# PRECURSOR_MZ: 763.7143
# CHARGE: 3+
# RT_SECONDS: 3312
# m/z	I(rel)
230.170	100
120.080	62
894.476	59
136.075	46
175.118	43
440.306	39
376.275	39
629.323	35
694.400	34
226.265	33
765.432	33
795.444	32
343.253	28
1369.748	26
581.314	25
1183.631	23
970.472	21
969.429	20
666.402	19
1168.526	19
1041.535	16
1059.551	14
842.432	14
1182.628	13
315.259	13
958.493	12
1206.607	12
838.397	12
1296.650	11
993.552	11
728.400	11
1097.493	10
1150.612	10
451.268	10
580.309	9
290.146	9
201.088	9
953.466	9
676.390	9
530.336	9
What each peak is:
| m/z | ion |
|---|---|
| 175.118 | y1 |
| 451.268 | y3 |
| 580.309 | y4 |
| 838.397 | y6 |
| 969.429 | y7 |
| 1097.493 | y8 |
| 1168.526 | y9 |
| 581.314 | b3 |
| 694.400 | b4 |
| 765.432 | b5 |
| 894.476 | b6 |
| 993.552 | b7 |
| 676.390 | b4-H2O |
| 666.402 | a4 |
| 136.075 | Imm-Y |
| 230.170 | whole tag |
Top candidate: (tmt)-YTSIAEVQAQMEEEYLR
Posterior probability: 99%
Elemental formula: C97[13C]4H158N23[15N]O34S
Error: +0.6 ppm
Cleavages seen: 12 of 16
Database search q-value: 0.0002
Organism: Homo sapiens
Residues the ladder does not order: Y1-S3, Y15-L16

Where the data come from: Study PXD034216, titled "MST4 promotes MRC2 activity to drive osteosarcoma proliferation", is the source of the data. Sample species: Homo sapiens. Sample details: strain: SaOS-2; material: osteosarcoma cells; tmt mix: MST4 overexpression and empty vector control, three replicates each. Protease used: trypsin. Run on Orbitrap Fusion, fragmented with HCD.